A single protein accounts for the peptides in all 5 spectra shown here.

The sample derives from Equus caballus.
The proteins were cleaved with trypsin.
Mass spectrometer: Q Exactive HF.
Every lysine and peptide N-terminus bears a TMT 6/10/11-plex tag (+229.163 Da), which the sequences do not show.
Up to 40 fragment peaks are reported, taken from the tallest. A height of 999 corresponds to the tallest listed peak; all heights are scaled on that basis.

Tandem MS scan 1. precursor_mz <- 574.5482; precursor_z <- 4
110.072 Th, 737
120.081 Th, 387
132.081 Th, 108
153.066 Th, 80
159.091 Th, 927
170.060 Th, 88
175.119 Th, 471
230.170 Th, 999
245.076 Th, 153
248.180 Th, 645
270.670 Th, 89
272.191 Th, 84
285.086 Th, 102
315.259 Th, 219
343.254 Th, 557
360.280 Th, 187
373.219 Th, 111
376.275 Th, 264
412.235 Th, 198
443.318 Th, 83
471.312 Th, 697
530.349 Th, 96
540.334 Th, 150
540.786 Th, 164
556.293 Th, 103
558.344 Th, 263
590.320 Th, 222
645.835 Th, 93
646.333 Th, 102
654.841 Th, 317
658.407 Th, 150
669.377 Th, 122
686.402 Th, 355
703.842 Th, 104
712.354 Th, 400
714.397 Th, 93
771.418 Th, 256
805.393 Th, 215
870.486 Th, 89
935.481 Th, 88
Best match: IQSQWDEVQEHLQNRR
Confidence in the match: 99%
Peak labels: {"110.072": "H immonium", "159.091": "W immonium", "175.119": "y(1)", "230.170": "intact tag", "245.076": "DE internal", "315.259": "a(1)", "343.254": "b(1)", "412.235": "y(6)++", "443.318": "a(2)", "471.312": "b(2)", "530.349": "a(3)", "540.334": "b(3)-H2O", "540.786": "y(8)++", "556.293": "y(4)-NH3", "558.344": "b(3)", "590.320": "y(9)++", "645.835": "y(10)-H2O++", "646.333": "y(10)-NH3++", "654.841": "y(10)++", "658.407": "a(4)", "669.377": "b(4)-NH3", "686.402": "b(4)", "703.842": "y(11)-NH3++", "712.354": "y(11)++", "805.393": "b(11)++", "935.481": "y(7)-NH3"}

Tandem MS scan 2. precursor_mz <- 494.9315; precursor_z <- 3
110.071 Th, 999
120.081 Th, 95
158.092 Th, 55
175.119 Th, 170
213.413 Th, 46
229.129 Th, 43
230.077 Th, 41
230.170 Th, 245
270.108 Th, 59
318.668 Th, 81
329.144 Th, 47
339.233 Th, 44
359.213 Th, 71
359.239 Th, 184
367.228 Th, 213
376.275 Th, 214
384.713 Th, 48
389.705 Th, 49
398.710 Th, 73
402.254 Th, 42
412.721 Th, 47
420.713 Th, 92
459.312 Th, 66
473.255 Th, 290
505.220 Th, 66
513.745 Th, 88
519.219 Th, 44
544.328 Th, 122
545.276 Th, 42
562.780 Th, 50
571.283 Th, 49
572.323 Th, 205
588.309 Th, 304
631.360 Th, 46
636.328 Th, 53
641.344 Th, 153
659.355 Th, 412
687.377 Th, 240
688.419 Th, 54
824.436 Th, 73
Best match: ENVSHVNDLAR
Confidence in the match: 99%
Peak labels: {"110.071": "H immonium", "158.092": "y(1)-NH3", "175.119": "y(1)", "229.129": "y(2)-NH3", "230.077": "ND internal", "230.170": "intact tag", "329.144": "VND internal", "359.213": "b(1)", "359.239": "y(3)", "389.705": "b(5)-H2O++", "398.710": "b(5)++", "412.721": "y(7)++", "473.255": "b(2)", "544.328": "a(3)", "562.780": "b(8)++", "571.283": "y(5)-NH3", "572.323": "b(3)", "588.309": "y(5)", "631.360": "a(4)", "641.344": "b(4)-H2O", "659.355": "b(4)", "687.377": "y(6)", "824.436": "y(7)"}

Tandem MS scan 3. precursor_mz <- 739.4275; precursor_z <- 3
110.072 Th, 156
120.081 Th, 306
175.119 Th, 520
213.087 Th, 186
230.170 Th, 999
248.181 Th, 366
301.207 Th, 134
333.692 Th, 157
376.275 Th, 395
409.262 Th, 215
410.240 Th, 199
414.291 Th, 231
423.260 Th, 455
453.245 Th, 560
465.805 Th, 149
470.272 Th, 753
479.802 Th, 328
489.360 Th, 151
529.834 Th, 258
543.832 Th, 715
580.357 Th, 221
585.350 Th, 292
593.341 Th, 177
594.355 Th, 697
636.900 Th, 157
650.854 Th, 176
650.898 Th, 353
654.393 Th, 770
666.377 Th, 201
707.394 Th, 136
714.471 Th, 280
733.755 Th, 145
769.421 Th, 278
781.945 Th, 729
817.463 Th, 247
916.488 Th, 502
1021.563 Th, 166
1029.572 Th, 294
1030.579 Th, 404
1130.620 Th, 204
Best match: EKELQTIFDALPPTR
Confidence in the match: 99%
Peak labels: {"120.081": "F immonium", "175.119": "y(1)", "230.170": "intact tag", "423.260": "b(3)++", "453.245": "y(4)-NH3", "470.272": "y(4)", "479.802": "b(4)++", "543.832": "b(5)++", "585.350": "b(6)-H2O++", "594.355": "b(6)++", "650.898": "b(7)++", "654.393": "y(6)", "733.755": "prec-NH3+++", "769.421": "y(7)", "781.945": "b(9)++", "817.463": "b(10)++", "916.488": "y(8)", "1029.572": "y(9)", "1130.620": "y(10)"}

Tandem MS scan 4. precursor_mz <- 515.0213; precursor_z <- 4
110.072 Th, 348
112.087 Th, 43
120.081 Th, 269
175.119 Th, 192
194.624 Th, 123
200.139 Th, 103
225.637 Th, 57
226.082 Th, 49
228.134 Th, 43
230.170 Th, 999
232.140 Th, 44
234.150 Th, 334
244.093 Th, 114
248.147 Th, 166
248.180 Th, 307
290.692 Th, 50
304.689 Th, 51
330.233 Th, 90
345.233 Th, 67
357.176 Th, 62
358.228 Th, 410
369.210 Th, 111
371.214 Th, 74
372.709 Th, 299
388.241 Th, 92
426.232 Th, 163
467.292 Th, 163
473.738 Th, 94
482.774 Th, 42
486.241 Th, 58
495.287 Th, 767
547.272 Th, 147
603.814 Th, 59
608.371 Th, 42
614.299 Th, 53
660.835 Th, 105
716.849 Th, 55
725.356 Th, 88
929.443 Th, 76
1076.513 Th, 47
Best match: QHIENLFSDLQDGRR
Confidence in the match: 99%
Peak labels: {"110.072": "H immonium", "112.087": "R-NH3 immonium", "120.081": "F immonium", "175.119": "y(1)", "194.624": "y(3)++", "200.139": "NL-CO internal", "226.082": "EN-H2O internal", "228.134": "NL internal", "230.170": "intact tag", "244.093": "EN internal", "248.147": "b(2)++", "304.689": "b(3)++", "330.233": "a(1)", "357.176": "IEN internal", "358.228": "b(1)", "369.210": "b(4)++", "371.214": "y(3)-NH3", "372.709": "y(6)++", "388.241": "y(3)", "426.232": "b(5)++", "467.292": "a(2)", "473.738": "y(8)++", "482.774": "b(6)++", "486.241": "y(4)-NH3", "495.287": "b(2)", "547.272": "y(9)++", "603.814": "y(10)++", "608.371": "b(3)", "614.299": "y(5)-NH3", "660.835": "y(11)++", "716.849": "y(12)-NH3++", "725.356": "y(12)++", "929.443": "y(8)-NH3", "1076.513": "y(9)-NH3"}

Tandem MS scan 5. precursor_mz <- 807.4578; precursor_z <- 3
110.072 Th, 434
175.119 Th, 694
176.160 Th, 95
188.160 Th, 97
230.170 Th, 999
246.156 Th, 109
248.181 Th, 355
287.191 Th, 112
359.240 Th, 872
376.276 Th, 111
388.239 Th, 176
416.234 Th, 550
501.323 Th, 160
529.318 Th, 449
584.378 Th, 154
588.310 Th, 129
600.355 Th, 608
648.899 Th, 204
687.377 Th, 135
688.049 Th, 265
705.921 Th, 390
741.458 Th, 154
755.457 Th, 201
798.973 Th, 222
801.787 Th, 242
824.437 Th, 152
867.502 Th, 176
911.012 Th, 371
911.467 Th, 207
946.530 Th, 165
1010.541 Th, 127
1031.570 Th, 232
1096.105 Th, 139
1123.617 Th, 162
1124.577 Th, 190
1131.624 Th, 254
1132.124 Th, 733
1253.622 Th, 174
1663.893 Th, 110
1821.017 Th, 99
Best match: GEIAPLKENVSHVNDLAR
Confidence in the match: 99%
Peak labels: {"110.072": "H immonium", "175.119": "y(1)", "230.170": "intact tag", "246.156": "y(2)", "287.191": "b(1)", "359.240": "y(3)", "388.239": "a(2)", "416.234": "b(2)", "501.323": "a(3)", "529.318": "b(3)", "584.378": "b(7)++", "588.310": "y(5)", "600.355": "b(4)", "648.899": "b(8)++", "687.377": "y(6)", "705.921": "b(9)++", "755.457": "b(10)++", "798.973": "b(11)++", "801.787": "prec-NH3+++", "824.437": "y(7)", "867.502": "b(12)++", "911.012": "y(14)++", "911.467": "y(8)", "946.530": "y(15)++", "1010.541": "y(9)", "1031.570": "b(15)++", "1124.577": "y(10)", "1253.622": "y(11)", "1821.017": "y(14)"}

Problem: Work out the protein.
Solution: Dystrophin (DMD, A0A9L0RJK9).